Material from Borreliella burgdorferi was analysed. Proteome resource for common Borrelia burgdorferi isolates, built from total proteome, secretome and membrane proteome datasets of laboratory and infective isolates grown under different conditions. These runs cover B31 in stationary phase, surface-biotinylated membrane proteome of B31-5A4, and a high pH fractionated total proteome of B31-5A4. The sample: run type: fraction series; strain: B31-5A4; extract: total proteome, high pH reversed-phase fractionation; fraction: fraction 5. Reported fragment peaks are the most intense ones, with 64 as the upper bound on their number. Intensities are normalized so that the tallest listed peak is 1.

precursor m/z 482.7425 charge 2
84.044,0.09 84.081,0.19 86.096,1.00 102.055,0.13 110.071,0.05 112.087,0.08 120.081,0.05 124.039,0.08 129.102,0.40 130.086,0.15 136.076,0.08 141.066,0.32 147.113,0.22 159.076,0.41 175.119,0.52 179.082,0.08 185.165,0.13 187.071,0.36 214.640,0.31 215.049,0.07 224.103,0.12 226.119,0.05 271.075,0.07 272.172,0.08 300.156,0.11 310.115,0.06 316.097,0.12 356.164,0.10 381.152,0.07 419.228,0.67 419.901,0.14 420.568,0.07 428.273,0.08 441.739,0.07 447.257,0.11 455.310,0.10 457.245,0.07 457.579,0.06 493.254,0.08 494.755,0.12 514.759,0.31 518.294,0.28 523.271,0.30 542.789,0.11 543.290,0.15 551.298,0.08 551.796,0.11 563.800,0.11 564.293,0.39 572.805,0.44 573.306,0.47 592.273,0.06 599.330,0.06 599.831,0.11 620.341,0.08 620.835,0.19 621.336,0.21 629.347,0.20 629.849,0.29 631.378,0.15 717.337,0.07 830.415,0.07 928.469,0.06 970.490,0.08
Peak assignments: none made
Assignment: not identified
Observed mass: 963.470 Da